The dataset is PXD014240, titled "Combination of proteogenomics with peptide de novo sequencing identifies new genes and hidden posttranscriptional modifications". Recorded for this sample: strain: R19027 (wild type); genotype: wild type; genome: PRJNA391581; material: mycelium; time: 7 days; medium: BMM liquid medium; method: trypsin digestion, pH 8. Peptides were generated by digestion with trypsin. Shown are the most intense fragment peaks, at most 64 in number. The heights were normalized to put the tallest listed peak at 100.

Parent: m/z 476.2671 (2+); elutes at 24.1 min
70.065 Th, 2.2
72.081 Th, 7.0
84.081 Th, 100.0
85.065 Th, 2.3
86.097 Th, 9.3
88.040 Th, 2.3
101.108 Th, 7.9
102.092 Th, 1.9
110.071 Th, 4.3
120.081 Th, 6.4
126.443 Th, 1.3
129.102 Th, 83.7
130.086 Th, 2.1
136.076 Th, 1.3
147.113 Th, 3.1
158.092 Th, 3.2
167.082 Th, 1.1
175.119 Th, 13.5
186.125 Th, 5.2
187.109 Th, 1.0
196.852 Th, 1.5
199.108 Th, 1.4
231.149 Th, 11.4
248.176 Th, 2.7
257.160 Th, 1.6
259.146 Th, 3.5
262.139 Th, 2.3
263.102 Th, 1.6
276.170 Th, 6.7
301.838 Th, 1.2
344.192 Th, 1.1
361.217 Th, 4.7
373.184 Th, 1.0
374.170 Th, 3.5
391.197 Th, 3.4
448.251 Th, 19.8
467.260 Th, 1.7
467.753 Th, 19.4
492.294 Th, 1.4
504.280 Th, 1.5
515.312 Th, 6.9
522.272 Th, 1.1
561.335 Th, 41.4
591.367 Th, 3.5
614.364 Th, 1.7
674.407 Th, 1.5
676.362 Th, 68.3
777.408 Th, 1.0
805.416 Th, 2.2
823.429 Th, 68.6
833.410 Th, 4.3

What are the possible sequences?
KFDLSSVR (99%)

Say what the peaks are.
84.081: imm. K-NH3
823.429: y7
676.362: y6
561.335: y5
448.251: y4
467.753: p-NH3^2+
175.119: y1
86.097: imm. L/I
101.108: a1
72.081: imm. V
276.170: b2
120.081: imm. F
361.217: y3
259.146: b2-NH3
374.170: b3-NH3
391.197: b3
158.092: y1-NH3
248.176: a2
88.040: imm. D
805.416: y7-H2O
467.260: p-H2O^2+
257.160: y2-NH3
263.102: int FD
504.280: b4
344.192: y3-NH3
777.408: b7
187.109: int SV
373.184: b3-H2O

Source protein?
Phenylacetyl-CoA ligase (SMACR_01356, A0A8S8ZUW7), residues 318 to 325.

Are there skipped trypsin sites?
The peptide has 1, after K1.